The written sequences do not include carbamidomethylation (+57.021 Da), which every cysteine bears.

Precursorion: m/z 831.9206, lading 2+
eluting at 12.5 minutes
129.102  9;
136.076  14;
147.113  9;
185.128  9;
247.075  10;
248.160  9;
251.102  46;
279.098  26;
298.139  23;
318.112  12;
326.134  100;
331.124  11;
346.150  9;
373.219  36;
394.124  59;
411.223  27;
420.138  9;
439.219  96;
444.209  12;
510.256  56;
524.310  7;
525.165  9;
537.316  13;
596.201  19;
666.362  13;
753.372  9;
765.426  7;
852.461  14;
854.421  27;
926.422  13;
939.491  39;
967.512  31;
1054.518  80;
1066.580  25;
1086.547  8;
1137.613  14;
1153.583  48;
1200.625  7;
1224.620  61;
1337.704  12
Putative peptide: DN[Ammonia-loss]LIAVDSSVESFRK
Conf.: 70%
Precursor neutral mass: 1661.827 Da
Annotation:
y1 147.11
y4 537.32
y5 666.36
y6 765.43
y7 852.46
y8 939.49
y9 1054.52
y10 1153.58
y11 1224.62
y12 1337.70
b3 326.13
b4 439.22
b5 510.26
y1-H2O 129.10
a3 298.14
a4 411.22
internal IA 185.13

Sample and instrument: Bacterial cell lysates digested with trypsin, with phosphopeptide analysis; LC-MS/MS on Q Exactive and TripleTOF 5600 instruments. The sample: organism: Helicobacter pylori. The protease here was trypsin.